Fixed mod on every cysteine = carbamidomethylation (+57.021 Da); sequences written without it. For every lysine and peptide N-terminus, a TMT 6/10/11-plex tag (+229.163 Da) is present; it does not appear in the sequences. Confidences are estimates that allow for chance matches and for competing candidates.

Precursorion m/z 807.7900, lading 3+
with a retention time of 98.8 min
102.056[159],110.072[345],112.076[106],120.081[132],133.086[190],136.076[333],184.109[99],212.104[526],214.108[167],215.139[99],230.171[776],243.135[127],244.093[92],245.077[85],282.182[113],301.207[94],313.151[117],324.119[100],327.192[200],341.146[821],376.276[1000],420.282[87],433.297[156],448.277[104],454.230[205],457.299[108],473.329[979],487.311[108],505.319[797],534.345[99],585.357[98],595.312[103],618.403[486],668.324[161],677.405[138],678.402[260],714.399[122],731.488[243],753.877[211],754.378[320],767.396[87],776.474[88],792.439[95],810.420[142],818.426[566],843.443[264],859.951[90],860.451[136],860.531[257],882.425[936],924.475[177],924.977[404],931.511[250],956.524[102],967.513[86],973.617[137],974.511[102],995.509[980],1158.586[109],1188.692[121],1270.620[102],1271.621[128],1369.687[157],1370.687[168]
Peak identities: 102.056 imm. E, 120.081 imm. F, 230.171 cleaved tag, 301.207 b1, 341.146 int. PNE, 376.276 y1, 420.282 a2, 448.277 b2, 454.230 int. LPNE, 487.311 y6^2, 505.319 y2, 595.312 b3, 618.403 y3, 731.488 y4, 767.396 b5, 818.426 b6-CH4SO, 860.531 y5, 882.425 b6, 931.511 b7-CH4SO, 967.513 a7, 973.617 y6, 995.509 b7
Best hit: AFM[Oxidation]TADLPNELIELLEK - near certain
Mods: oxidation on M3
Theoretical neutral mass: 2420.3278 Da
Precursor mass error: +8.4 ppm
Matched intensity: 52%
Bonds covered: 12 of 16
Neutral mass: 2420.348 Da

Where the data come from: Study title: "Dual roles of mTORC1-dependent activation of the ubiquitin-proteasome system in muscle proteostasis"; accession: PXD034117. The origin of the sample is Mus musculus. Recorded for this sample: material: skeletal muscle. The enzyme used for digestion was trypsin. The mass spectrometer was Q Exactive HF.